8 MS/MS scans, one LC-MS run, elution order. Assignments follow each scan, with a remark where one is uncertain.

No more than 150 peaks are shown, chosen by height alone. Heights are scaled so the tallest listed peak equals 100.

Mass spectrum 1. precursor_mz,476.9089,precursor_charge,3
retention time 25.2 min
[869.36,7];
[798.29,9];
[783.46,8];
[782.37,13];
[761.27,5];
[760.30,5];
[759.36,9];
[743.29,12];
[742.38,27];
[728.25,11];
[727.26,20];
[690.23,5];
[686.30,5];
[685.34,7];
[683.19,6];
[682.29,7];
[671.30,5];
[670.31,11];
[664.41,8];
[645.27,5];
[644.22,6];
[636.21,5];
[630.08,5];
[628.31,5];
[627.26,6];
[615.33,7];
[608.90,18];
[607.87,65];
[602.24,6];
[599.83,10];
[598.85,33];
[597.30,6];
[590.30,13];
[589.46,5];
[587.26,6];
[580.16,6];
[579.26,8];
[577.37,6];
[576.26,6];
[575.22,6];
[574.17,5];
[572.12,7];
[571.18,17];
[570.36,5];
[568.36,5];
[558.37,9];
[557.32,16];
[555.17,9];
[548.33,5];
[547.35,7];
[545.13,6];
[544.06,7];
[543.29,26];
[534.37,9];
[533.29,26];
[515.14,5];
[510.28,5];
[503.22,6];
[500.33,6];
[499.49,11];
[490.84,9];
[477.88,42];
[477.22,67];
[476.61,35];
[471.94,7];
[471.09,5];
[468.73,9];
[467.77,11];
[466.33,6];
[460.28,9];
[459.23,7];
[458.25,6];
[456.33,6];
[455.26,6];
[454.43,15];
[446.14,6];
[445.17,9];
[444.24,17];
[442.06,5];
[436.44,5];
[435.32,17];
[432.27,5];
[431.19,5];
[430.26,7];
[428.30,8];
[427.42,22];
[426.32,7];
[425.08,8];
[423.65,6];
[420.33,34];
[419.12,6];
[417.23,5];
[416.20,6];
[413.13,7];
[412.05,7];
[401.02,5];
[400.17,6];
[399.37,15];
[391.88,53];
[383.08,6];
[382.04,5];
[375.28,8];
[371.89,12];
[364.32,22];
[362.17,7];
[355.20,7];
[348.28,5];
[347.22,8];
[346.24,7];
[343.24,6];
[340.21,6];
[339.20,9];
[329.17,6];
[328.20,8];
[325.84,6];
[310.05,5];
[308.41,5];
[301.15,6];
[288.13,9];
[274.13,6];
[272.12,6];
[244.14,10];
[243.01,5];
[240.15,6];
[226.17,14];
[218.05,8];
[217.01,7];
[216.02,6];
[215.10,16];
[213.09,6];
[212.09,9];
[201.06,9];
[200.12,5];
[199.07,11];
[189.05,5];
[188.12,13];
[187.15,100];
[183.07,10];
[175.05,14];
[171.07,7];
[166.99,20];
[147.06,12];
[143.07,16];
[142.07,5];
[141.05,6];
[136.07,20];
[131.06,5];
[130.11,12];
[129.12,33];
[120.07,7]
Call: no reliable match

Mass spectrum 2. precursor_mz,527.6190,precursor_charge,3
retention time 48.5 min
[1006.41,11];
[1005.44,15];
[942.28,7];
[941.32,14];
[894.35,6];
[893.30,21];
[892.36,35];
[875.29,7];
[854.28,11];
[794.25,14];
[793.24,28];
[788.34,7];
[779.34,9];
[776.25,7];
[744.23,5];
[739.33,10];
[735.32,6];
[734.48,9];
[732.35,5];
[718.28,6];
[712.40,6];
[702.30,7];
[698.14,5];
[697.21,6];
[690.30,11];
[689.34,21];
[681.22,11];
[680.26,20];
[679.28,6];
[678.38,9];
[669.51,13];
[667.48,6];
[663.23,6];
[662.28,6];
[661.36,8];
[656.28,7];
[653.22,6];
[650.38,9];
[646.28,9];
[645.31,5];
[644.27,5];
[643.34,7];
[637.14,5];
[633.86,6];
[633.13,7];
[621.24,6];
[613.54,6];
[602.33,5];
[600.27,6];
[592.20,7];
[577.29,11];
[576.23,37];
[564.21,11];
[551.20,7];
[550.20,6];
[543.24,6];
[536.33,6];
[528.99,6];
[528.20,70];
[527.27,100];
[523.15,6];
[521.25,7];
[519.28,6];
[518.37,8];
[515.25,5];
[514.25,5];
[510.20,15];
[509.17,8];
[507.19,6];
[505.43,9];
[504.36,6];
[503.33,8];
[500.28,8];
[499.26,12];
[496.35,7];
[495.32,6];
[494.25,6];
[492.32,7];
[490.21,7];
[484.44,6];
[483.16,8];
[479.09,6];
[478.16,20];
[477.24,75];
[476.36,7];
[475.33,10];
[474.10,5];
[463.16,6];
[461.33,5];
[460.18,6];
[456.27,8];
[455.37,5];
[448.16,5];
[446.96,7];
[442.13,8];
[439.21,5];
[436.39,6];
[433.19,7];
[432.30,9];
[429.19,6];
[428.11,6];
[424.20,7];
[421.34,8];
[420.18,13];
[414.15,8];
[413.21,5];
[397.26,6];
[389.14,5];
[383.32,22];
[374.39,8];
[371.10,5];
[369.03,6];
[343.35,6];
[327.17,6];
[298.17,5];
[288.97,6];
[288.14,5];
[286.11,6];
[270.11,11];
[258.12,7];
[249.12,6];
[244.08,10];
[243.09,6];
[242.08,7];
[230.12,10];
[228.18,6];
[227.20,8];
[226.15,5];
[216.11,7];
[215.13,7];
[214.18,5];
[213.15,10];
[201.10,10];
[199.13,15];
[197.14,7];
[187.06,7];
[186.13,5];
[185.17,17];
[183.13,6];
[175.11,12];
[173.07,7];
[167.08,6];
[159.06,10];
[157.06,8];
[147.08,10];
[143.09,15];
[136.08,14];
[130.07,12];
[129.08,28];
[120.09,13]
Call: NEIH[+57.0215]EIVLVGGSTR, 0.60; NEIHE[+57.0215]IVLVGGSTR, 0.05; none of these, 0.35
The fragments leave the site open.
Fragment ions, assuming the first: 157.06 y1-H2O, 175.11 y1, 244.08 b2, 258.12 y2-H2O, 397.26 b6++, 420.18 y4, 460.18 y5-NH3, 477.24 y5, 478.16 y5 isotope, 503.33 b8++, 551.20 b4, 576.23 y6, 577.29 y6 isotope, 663.23 b5-NH3, 669.51 y12++, 680.26 b5, 681.22 b5 isotope, 689.34 y7, 690.30 y7 isotope, 788.34 y8, 793.24 b6, 794.25 b6 isotope, 892.36 b7, 893.30 b7 isotope, 1005.44 b8, 1006.41 b8 isotope

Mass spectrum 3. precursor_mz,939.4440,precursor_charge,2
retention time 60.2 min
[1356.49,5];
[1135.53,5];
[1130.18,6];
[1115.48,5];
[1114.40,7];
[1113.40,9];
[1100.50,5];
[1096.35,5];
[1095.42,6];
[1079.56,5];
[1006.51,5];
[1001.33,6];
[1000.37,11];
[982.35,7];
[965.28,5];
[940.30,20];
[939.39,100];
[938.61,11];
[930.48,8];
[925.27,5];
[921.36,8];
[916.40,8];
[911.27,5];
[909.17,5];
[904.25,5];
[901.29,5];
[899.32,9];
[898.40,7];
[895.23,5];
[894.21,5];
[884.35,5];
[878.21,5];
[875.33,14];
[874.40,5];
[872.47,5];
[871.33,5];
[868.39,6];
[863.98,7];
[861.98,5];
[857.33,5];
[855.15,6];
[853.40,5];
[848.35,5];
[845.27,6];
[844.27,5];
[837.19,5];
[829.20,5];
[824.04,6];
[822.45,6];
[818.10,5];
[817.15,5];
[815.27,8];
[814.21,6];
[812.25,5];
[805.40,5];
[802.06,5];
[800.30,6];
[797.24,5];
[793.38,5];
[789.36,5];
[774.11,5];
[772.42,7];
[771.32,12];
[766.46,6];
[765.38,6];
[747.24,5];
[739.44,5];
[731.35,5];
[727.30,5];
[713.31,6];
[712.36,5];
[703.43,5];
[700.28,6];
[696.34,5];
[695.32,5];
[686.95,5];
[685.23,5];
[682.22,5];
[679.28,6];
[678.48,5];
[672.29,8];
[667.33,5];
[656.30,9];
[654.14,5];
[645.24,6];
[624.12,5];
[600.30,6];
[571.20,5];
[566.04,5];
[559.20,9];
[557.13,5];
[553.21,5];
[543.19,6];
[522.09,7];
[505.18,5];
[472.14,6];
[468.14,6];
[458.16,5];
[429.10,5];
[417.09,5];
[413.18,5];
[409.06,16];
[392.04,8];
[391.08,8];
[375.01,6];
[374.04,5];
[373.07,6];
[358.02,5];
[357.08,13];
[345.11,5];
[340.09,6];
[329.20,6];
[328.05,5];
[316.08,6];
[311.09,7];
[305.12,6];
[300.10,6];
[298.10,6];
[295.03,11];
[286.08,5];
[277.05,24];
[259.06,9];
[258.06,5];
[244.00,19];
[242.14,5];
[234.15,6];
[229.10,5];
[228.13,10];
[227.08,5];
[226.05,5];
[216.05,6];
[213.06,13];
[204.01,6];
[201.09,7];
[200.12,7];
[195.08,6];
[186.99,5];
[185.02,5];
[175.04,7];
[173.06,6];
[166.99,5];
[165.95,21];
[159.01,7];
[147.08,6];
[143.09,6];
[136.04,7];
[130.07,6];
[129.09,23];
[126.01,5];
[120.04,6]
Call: VKEE[+57.0215]LDQTLNELNEM[+15.9949], 0.55; VKE[+57.0215]ELDQTLNELNEM[+15.9949], 0.15; none of these, 0.30
The fragments leave the site open.
Fragment ions, assuming the first: 165.95 y1, 200.12 a2, 228.13 b2, 295.03 y2, 329.20 a3, 340.09 b3-NH3, 357.08 b3, 409.06 y3, 522.09 y4, 543.19 b4, 656.30 b5, 747.24 y6-H2O, 771.32 b6, 772.42 b6 isotope, 899.32 b7, 930.48 prec-H2O++, 1000.37 b8, 1001.33 b8 isotope, 1113.40 b9, 1114.40 b9 isotope, 1356.49 b11

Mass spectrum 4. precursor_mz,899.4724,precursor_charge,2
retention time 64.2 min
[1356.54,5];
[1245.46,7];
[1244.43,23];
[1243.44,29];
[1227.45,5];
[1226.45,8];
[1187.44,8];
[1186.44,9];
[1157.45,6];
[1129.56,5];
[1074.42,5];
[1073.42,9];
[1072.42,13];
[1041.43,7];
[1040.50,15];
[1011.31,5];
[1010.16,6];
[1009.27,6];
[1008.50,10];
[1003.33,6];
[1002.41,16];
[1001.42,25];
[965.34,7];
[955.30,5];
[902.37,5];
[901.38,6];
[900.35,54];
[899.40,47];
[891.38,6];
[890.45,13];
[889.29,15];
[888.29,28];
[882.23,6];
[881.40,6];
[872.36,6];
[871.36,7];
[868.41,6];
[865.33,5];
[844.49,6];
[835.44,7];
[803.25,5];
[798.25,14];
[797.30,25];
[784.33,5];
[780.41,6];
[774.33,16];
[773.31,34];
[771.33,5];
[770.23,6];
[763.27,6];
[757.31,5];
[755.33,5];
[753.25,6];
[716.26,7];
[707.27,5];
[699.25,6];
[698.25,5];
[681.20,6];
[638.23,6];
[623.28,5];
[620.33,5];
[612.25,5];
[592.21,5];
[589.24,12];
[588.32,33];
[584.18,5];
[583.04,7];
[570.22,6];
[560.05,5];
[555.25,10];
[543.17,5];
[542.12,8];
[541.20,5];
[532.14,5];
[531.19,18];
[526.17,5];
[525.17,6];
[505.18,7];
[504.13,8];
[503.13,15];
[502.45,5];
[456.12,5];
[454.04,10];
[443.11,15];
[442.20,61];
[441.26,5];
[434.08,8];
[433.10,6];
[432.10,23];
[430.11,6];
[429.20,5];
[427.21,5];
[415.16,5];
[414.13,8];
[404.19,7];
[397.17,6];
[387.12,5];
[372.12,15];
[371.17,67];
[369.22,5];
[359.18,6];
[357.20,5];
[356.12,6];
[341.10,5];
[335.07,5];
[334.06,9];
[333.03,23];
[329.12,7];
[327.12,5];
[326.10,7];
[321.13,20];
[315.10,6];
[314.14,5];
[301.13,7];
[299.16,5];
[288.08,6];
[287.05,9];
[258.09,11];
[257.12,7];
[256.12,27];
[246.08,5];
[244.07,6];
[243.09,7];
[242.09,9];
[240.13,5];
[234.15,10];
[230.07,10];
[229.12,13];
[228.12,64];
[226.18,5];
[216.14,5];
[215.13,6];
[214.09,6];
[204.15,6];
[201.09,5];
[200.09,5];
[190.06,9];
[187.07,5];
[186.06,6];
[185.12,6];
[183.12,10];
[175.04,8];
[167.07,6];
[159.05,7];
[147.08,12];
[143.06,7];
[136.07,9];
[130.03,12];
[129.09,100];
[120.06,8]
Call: [+57.0215]-VVDALGNAIDGQGPISSK, 0.70; none of these, 0.30
Fragment ions: 129.09 a1, 147.08 y1, 228.12 a2, 234.15 y2, 256.12 b2, 321.13 y3, 371.17 b3, 372.12 b3 isotope, 414.13 a4, 434.08 y4, 442.20 b4, 443.11 b4 isotope, 531.19 y5, 532.14 y5 isotope, 555.25 b5, 570.22 y6-H2O, 588.32 y6, 589.24 y6 isotope, 612.25 b6, 699.25 y7-NH3, 716.26 y7, 755.33 y8-H2O, 773.31 y8, 774.33 y8 isotope, 780.41 b8-NH3, 797.30 b8, 798.25 b8 isotope, 871.36 y9-NH3, 888.29 y9, 889.29 y9 isotope, 1001.42 y10, 1002.41 y10 isotope, 1008.50 b10-NH3, 1072.42 y11, 1073.42 y11 isotope, 1186.44 y12, 1187.44 y12 isotope, 1226.45 y13-NH3, 1227.45 y13-NH3 isotope, 1243.44 y13, 1244.43 y13 isotope, 1356.54 y14

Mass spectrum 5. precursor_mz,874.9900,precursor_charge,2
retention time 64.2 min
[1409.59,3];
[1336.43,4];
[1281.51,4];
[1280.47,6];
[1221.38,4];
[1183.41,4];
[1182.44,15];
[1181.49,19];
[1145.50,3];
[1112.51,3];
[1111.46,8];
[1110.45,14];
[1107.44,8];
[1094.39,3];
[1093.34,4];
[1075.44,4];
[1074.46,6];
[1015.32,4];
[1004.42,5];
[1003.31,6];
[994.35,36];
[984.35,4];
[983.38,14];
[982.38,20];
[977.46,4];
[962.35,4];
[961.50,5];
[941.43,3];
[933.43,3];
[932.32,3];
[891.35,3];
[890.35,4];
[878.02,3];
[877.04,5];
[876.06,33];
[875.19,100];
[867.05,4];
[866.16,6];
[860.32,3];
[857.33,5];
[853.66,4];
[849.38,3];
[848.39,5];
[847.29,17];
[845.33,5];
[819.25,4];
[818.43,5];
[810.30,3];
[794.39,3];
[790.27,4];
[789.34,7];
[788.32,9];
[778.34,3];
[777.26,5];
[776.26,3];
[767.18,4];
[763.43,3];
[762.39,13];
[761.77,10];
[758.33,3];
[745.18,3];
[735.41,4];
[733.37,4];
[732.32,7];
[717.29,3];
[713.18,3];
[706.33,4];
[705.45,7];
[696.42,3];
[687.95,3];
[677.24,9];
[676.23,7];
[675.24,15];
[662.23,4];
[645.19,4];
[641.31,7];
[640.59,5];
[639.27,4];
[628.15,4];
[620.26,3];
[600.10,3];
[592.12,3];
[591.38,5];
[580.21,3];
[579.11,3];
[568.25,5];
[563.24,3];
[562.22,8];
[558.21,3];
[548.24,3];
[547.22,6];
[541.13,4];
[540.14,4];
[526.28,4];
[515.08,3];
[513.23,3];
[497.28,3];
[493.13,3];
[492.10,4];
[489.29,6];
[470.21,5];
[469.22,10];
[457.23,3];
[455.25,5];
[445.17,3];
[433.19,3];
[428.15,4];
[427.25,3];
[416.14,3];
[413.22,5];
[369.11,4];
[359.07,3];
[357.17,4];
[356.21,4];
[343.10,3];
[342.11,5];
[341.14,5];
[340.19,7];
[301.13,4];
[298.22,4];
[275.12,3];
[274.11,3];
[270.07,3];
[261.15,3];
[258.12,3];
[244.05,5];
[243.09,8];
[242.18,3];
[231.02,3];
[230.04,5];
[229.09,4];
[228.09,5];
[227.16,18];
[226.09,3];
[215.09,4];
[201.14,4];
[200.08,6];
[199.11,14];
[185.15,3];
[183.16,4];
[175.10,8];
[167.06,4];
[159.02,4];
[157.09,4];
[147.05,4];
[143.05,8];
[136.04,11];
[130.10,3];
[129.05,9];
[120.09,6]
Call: LILEVAQH[+57.0215]LGENTVR, 0.75; none of these, 0.25
Fragment ions: 175.10 y1, 199.11 a2, 227.16 b2, 274.11 y2, 340.19 b3, 469.22 b4, 489.29 y4, 568.25 b5, 591.38 y10++, 639.27 b6, 675.24 y6, 676.23 y6 isotope, 705.45 y12++, 762.39 y13++, 788.32 y7, 866.16 prec-H2O++, 961.50 b8, 962.35 b8 isotope, 982.38 y8, 983.38 y8 isotope, 1074.46 b9, 1075.44 b9 isotope, 1110.45 y9, 1111.46 y9 isotope, 1181.49 y10, 1182.44 y10 isotope, 1409.59 y12

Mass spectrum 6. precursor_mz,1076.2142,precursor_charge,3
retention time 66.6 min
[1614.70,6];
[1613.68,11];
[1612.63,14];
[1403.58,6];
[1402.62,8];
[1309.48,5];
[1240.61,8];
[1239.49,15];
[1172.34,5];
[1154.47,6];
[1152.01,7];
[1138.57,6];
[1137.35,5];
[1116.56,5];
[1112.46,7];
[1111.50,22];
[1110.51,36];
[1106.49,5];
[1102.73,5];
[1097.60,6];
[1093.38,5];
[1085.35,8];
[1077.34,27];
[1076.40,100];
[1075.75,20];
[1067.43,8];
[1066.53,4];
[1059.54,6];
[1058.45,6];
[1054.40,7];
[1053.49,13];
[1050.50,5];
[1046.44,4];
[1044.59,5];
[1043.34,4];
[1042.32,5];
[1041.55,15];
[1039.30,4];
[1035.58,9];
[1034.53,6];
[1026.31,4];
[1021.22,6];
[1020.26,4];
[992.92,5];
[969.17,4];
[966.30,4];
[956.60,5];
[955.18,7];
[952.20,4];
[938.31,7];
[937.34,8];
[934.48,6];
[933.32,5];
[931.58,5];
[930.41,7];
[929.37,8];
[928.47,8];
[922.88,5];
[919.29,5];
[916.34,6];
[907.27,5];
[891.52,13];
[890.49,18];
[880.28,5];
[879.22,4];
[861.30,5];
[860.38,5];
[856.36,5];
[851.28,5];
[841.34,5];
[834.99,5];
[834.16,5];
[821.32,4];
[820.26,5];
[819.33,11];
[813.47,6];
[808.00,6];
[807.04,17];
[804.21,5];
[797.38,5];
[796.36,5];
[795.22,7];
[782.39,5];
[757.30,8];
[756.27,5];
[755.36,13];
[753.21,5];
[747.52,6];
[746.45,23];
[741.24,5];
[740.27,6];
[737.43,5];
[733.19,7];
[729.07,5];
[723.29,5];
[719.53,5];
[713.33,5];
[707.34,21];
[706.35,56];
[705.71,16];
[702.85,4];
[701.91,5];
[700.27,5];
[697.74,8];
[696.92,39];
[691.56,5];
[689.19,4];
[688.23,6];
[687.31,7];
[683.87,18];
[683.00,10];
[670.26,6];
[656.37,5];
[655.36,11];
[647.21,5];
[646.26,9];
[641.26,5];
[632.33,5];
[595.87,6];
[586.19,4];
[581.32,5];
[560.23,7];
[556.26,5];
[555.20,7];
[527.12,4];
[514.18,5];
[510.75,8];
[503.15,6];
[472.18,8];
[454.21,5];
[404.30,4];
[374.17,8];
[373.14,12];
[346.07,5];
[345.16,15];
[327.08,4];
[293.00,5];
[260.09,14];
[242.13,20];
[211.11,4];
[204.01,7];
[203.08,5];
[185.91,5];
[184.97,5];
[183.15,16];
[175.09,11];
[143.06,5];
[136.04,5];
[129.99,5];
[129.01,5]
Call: none found

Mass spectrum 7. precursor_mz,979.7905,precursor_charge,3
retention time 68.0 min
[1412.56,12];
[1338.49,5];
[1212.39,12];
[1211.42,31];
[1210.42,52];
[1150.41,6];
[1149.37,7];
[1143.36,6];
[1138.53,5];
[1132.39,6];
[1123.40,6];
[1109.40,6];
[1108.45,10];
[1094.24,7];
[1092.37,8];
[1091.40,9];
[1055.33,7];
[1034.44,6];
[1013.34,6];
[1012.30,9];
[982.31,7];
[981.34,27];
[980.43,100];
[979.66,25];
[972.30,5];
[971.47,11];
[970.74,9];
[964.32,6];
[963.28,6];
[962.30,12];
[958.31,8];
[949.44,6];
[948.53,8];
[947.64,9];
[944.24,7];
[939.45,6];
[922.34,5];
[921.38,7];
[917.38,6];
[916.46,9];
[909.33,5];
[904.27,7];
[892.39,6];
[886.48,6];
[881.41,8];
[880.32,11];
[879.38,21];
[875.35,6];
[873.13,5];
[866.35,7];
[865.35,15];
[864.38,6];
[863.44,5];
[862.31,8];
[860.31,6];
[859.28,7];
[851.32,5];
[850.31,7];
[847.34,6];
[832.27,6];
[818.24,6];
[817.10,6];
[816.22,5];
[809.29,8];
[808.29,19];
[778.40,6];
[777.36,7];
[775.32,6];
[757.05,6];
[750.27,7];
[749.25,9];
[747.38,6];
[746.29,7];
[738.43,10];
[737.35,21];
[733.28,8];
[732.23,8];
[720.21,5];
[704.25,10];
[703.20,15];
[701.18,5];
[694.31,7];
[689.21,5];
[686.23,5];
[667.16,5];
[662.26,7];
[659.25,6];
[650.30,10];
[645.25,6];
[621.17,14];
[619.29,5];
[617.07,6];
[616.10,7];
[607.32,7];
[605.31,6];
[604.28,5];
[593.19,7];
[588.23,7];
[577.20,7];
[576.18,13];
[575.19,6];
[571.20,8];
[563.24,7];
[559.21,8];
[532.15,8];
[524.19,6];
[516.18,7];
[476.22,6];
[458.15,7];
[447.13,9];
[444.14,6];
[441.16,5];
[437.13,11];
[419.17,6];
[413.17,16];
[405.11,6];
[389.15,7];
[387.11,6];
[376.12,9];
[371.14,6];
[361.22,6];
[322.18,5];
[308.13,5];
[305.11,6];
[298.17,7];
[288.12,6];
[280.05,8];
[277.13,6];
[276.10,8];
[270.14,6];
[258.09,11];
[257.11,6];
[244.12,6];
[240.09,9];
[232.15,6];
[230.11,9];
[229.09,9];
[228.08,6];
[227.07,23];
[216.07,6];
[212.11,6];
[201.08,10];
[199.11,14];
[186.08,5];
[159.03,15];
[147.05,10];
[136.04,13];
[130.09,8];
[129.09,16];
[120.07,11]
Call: [+57.0215]-EKLC[+57.0215]YVALDFEQEM[+15.9949]QTAASSSSLEK, 0.40; E[+57.0215]KLC[+57.0215]YVALDFEQEM[+15.9949]QTAASSSSLEK, 0.30; none of these, 0.30
The fragments leave the site open.
Fragment ions, assuming the first: 120.07 Imm-F, 129.09 y1-H2O, 136.04 Imm-Y, 147.05 y1, 159.03 a1, 276.10 y2, 389.15 y3, 476.22 y4, 563.24 y5, 588.23 b4, 650.30 y6, 737.35 y7, 738.43 y7 isotope, 757.05 y14++, 777.36 b12++, 808.29 y8, 809.29 y8 isotope, 850.31 b6, 879.38 y9, 880.32 y9 isotope, 921.38 b7, 922.34 b7 isotope, 1034.44 b8, 1094.24 y20++, 1108.45 y11, 1109.40 y11 isotope, 1149.37 b9, 1150.41 b9 isotope

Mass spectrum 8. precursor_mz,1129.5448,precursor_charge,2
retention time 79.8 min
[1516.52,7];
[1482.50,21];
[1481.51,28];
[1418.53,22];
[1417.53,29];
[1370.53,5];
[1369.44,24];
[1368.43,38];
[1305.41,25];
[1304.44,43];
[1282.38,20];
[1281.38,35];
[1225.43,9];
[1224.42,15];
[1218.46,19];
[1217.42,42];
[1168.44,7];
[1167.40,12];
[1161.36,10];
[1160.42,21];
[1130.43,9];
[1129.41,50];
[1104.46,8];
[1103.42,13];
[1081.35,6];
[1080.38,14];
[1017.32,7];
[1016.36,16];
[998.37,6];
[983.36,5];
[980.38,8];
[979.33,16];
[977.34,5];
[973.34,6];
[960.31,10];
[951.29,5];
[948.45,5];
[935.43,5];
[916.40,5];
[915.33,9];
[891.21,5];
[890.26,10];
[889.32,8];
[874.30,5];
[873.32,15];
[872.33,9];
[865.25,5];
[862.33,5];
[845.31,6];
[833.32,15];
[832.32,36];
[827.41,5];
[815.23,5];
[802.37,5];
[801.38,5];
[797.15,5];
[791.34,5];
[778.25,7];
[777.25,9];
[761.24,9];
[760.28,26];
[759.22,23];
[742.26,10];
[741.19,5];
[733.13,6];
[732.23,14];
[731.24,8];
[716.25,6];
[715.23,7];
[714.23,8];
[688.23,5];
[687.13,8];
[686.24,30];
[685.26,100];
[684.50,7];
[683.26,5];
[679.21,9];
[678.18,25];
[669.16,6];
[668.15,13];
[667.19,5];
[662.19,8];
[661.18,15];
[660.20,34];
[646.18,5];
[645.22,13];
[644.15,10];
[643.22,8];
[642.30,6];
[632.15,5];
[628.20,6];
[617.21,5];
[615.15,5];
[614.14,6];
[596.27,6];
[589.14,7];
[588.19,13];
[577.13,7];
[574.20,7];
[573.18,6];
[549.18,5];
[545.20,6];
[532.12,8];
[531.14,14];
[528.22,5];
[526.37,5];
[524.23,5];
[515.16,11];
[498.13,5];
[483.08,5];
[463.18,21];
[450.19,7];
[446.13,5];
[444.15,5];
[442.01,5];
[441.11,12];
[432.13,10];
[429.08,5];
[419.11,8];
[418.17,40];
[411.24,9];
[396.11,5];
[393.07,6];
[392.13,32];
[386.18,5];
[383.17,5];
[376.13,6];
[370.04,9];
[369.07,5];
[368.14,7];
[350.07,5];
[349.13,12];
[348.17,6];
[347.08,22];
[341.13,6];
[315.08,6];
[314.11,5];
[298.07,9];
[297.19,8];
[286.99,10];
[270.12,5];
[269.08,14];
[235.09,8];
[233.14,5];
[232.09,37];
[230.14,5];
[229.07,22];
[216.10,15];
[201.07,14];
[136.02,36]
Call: DLYANTVLSGGSTM[+15.9949]FPGIAD[+57.0215]R, 0.40; none of these, 0.60
Fragment ions: 136.02 Imm-Y, 201.07 a2, 229.07 b2, 347.08 y2, 392.13 b3, 393.07 b3 isotope, 418.17 y3, 419.11 y3 isotope, 463.18 b4, 531.14 y4, 549.18 a5, 577.13 b5, 588.19 y5, 660.20 b6-H2O, 668.15 y6-NH3, 669.16 y6-NH3 isotope, 678.18 b6, 679.21 b6 isotope, 685.26 y6, 686.24 y6 isotope, 759.22 b7-H2O, 760.28 b7-NH3, 761.24 b7-NH3 isotope, 777.25 b7, 832.32 y7, 833.32 y7 isotope, 862.33 a8, 872.33 b8-H2O, 873.32 b8-NH3, 874.30 b8-NH3 isotope, 890.26 b8, 891.21 b8 isotope, 960.31 b9-NH3, 977.34 b9, 979.33 y8, 980.38 y8 isotope, 1016.36 b10-H2O, 1080.38 y9, 1081.35 y9 isotope, 1160.42 b12-H2O, 1161.36 b12-H2O isotope, 1167.40 y10, 1168.44 y10 isotope, 1224.42 y11, 1225.43 y11 isotope, 1281.38 y12, 1282.38 y12 isotope, 1368.43 y13, 1369.44 y13 isotope, 1481.51 y14, 1482.50 y14 isotope

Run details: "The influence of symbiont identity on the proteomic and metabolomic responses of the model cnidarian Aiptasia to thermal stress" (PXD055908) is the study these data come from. Source species: Exaiptasia diaphana. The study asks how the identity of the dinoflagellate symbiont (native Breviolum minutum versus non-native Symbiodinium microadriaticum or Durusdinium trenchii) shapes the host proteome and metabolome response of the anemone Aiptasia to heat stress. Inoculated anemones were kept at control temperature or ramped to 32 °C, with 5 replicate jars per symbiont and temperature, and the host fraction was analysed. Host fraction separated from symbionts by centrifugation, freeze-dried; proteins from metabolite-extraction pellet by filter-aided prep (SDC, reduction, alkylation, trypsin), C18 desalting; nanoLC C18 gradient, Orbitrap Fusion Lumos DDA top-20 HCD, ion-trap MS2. The sample: material: host tissue fraction (symbionts removed). Digestion was done with trypsin. Setup: Orbitrap Fusion Lumos, HCD. The fragment scans are low resolution (about ±0.5 m/z).